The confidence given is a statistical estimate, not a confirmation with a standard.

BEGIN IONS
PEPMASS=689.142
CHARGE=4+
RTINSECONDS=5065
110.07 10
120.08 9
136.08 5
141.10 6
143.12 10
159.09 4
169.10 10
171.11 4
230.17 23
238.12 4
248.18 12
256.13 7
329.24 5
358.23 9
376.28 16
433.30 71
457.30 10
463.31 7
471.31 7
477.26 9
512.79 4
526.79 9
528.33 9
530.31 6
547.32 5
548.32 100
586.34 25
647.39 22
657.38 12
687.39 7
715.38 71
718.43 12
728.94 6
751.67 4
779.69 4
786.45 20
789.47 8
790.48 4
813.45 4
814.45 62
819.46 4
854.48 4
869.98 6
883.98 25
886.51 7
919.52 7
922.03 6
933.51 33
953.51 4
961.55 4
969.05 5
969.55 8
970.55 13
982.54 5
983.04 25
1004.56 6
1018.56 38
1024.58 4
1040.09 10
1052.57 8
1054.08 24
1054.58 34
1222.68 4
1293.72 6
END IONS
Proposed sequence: (+229.16)-QLDEVPASIDALREVVAAVN(+0.98)GK(+229.16)
Match confidence: very high
Modifications: a TMT 6/10/11-plex tag on the N-terminus, deamidation on N20 and a TMT 6/10/11-plex tag on K22; Formula: C115[13C]8H207N29[15N]2O39; Monoisotopic mass: 2752.5377 Da; Intensity explained: 78%; Backbone bonds with an ion: 18 of 21; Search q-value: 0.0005; Source protein: 2-Hydroxyacid oxidase 2 (Hao2, Q9NYQ2); Species: Mus musculus; Stretches of unproven order: S8-I9, A11-R13
Fragment ions: y1 376.28; y2 433.30; y3 548.32; y4 647.39; y5 718.43; y6 789.47; y12++ 728.94; y13++ 786.45; y15++ 886.51; y16++ 922.03; y17++ 970.55; b1 358.23; b2 471.31; b3 586.34; b4 715.38; b5 814.45; b7 982.54; b13++ 819.46; b14++ 883.98; b15++ 933.51; b16++ 983.04; b17++ 1018.56; b18++ 1054.08; y3-H2O 530.31; y17-H2O++ 961.55; a4 687.39; internal-PA-CO 141.10; internal-VA-CO 143.12; internal-PA 169.10; internal-VA 171.11; internal-PAS-H2O 238.12; internal-PAS 256.13; whole tag 230.17; b18++ isotope 1054.58

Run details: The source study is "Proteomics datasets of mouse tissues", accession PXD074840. Organism: Mus musculus. Sample details: strain: C57BL/6N; sex: male and female mixed in TMT set. Proteolysis was carried out with trypsin. Mass spectrometer: Orbitrap Exploris 240. Fragmentation method: HCD.